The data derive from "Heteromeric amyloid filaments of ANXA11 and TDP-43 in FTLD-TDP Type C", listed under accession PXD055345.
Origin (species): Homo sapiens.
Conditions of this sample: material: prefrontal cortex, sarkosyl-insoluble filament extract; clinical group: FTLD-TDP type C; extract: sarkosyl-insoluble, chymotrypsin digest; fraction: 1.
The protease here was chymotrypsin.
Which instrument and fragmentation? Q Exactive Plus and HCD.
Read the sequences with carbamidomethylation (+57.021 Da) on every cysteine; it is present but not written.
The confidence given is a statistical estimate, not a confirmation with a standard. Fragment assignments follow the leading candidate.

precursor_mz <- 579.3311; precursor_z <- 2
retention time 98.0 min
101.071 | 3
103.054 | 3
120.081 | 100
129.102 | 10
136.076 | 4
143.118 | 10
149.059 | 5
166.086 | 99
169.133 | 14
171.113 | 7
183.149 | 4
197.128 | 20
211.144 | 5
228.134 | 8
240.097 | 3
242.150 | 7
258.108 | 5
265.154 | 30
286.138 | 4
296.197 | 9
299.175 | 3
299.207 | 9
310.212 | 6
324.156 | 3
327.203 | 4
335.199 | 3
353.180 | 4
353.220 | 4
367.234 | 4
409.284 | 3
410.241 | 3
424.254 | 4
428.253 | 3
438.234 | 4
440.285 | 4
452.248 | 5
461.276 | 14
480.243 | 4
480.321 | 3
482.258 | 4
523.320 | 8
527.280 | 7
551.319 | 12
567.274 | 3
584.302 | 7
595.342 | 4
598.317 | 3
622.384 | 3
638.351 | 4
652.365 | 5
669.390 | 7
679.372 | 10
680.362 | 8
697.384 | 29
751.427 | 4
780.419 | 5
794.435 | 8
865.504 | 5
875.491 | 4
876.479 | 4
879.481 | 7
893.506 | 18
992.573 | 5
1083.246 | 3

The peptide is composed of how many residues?
Length: 11 residues.

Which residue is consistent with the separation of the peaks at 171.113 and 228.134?
A gap of 57.021 fits glycine (G), residue mass 57.021.

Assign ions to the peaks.
166.086	y1
265.154	y2
461.276	y4
171.113	b2
228.134	b3
327.203	b4
584.302	b6
697.384	b7
794.435	b8
893.506	b9
992.573	b10
438.234	b5-H2O
567.274	b6-NH3
679.372	b7-H2O
680.362	b7-NH3
875.491	b9-H2O
876.479	b9-NH3
143.118	a2
299.207	a4
669.390	a7
169.133	int. PV-CO
183.149	int. LP-CO
197.128	int. PV
211.144	int. LP
240.097	int. EQ-H2O
242.150	int. QL
258.108	int. EQ
286.138	int. GVE
296.197	int. PVV
310.212	int. LPV
101.071	immonium Q
120.081	immonium F

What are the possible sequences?
GLGVEQLPVVF
ID confidence: 0.99

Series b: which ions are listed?
b2, b3, b4, b6, b7, b8, b9 and b10.